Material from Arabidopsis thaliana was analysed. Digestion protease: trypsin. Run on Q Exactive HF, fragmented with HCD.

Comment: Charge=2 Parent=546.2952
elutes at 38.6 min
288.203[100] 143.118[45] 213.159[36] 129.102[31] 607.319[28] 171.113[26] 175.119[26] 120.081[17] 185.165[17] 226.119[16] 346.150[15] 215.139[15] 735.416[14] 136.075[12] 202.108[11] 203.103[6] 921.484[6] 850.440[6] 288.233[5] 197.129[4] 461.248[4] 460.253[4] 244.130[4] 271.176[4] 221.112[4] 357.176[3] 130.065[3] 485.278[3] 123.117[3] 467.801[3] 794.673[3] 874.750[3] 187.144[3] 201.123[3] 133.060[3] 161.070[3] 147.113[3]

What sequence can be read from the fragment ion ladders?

With a charge of 2+, the precursor at m/z 546.2952 amounts to 1090.576 Da as a neutral molecule.

y ladder, starting at 19.018 for water plus a proton, read from the C-terminus:
y1 175.119: +156.101 = R
y2 288.203: +113.084 = L/I
y4 460.253: +172.050 = a gap (could be D + G, in either order)
y5 607.319: +147.066 = F
y6 735.416: +128.097 = K
y7 850.440: +115.024 = D
y8 921.484: +71.044 = A
MH+ - last y ion: 170.10 = a gap (could be A + V, or G + L/I, in either order)

Stepping through the b ions from the N-terminus, beginning from a proton (1.007):
b2 171.113: +170.106 = a gap (could be A + V, or G + L/I, in either order)
b? 357.176: +186.063 = a gap (could be W, or A + D, or E + G, in either order)
b? 485.278: +128.102 = K

The steps fix [gap 170.106]ADKF[gap 172.050]LR, where a mass stands for residues that they leave open. Read L as L or I.

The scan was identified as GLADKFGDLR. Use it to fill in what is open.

GL weighs 170.106, for the gap of 170.106.
GD weighs 172.048, for the gap of 172.050.
Total: 1090.577 Da calculated, 1090.576 Da from the precursor.

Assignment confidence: secure
Peaks accounted for: [(120.081, "imm F"), (143.118, "a2"), (171.113, "b2"), (175.119, "y1"), (244.130, "internal-DK"), (271.176, "y2-NH3"), (288.203, "y2"), (357.176, "b4"), (460.253, "y4"), (461.248, "y8++"), (485.278, "b5"), (607.319, "y5"), (735.416, "y6"), (850.440, "y7"), (921.484, "y8")]